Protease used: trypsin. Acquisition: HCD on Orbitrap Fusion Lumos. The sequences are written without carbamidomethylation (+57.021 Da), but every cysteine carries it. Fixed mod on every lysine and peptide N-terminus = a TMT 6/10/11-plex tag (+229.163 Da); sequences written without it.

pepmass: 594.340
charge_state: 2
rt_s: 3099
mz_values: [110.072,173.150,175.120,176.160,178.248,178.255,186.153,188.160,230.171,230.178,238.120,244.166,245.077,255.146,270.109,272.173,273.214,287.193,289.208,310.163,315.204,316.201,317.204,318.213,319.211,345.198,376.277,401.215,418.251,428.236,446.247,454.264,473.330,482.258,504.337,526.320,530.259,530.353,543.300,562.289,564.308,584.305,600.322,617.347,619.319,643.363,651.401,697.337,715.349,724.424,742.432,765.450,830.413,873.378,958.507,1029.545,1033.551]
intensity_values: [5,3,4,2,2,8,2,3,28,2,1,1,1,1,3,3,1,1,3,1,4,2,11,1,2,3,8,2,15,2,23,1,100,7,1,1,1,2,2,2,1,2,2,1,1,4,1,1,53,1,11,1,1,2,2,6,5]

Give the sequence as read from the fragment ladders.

In neutral form, the 2+ precursor at m/z 594.340 has a mass of 1186.665 Da.

Here is the y series, read from the C-terminus and starting from water plus a proton (19.018):
y1 376.277: +357.259 = K(+229.16)
y2 473.330: +97.053 = P
y(n) 742.432: +269.102 = a gap, left open
Step from the last y ion to MH+: 445.24 = a gap that fits D + T, or E + S, after taking off the terminal +229.16 (order open)

b ladder, starting at 1.007 for a proton, read from the N-terminus:
b1 317.204: +316.197 = S with the terminal +229.16
b2 446.247: +129.043 = E
b3 543.300: +97.053 = P
b4 600.322: +57.022 = G
b5 715.349: +115.027 = D
MH+ less water exceeds the last b ion by 454.31, corresponding to a gap that fits K(+229.16) + P (order open)

It matches SEPGDPK, which is 1186.660 Da by calculation.

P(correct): 99%
Assigned peaks: {"whole tag": 230.171, "internal-PGD": 270.109, "a1": 289.208, "b1": 317.204, "y1": 376.277, "a2": 418.251, "b2-H2O": 428.236, "b2": 446.247, "y2": 473.330, "b3": 543.300, "b4": 600.322, "b5-H2O": 697.337, "b5": 715.349, "y5-H2O": 724.424, "y5": 742.432}